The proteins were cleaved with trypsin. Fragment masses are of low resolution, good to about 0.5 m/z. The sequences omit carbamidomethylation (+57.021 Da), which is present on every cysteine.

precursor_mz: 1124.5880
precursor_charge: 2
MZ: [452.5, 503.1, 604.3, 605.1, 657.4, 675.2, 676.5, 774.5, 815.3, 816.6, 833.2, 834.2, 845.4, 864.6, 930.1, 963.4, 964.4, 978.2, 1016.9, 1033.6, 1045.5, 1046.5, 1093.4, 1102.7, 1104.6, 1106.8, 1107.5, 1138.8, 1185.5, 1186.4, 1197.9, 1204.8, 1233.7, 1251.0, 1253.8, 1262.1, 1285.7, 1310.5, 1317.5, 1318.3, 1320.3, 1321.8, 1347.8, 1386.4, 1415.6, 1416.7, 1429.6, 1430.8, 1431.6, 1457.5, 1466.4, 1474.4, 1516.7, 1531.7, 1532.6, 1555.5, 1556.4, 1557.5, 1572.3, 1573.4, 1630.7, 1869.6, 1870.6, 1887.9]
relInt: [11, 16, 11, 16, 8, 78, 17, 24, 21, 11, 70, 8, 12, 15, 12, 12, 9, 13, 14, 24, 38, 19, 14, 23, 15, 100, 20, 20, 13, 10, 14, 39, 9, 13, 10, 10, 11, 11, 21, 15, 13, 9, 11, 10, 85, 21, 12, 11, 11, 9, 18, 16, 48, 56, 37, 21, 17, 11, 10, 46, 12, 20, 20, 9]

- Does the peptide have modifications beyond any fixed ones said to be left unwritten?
  Yes. To report: acetylation on the N-terminus.

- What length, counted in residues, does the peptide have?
  22 residues in total.

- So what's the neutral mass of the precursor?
  Take the m/z, subtract 1.00728, multiply what remains by 2, and you get 2247.161 Da.

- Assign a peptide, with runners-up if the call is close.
  [Acetyl]-AFELTQTPSSVEAAVGGTVTIK, confident

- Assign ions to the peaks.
  675.2 [y7], 845.4 [y9], 1045.5 [y11], 1415.6 [y15], 1516.7 [y16], 930.1 [y19++], 503.1 [b4], 604.3 [b5], 833.2 [b7], 1474.4 [b14], 1630.7 [b16], 1887.9 [b19], 815.3 [b7-H2O], 1185.5 [b11-H2O], 1457.5 [b14-NH3], 834.2 [b7 iso1], 1046.5 [y11 iso1], 1416.7 [y15 iso1]

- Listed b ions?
  b4, b5, b7, b14, b16 and b19.

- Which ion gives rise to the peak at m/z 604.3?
  Ion: b5. m/z: 604.3. Corresponds to the first 5 residues (AFELT), charge 1+.

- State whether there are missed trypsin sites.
  It has none.